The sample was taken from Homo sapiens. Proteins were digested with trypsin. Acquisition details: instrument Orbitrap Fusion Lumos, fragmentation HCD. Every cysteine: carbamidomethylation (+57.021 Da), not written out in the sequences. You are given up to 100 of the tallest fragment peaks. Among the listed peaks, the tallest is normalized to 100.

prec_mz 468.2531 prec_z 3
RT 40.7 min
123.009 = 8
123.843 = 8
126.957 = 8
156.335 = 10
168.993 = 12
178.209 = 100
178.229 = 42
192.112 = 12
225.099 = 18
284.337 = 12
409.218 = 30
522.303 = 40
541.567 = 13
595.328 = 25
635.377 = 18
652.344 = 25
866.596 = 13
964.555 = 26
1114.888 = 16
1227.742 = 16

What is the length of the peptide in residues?
Length: 11 residues.

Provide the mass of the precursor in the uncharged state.
1401.737 Da, where the mass equals 3 times (m/z − 1.00728).

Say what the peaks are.
y3+ +YAR at 409.218 | y4+ +L at 522.303 | y7+ +SK(gg)I at 964.555 | y10++ +DSH at 652.344

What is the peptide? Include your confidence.
VDSHSK(gg)ILYAR
Reliability: 0.99

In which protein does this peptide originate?
COP9 signalosome complex subunit 1 (GPS1, Q13098), residues 417 to 427.

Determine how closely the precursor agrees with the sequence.
Error in ppm: +0.7 (calculated m/z 468.2528).

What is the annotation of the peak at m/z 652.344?
m/z 652.344 is labelled y10++, which refers to the last 10 residues (DSHSKILYAR), charge 2+.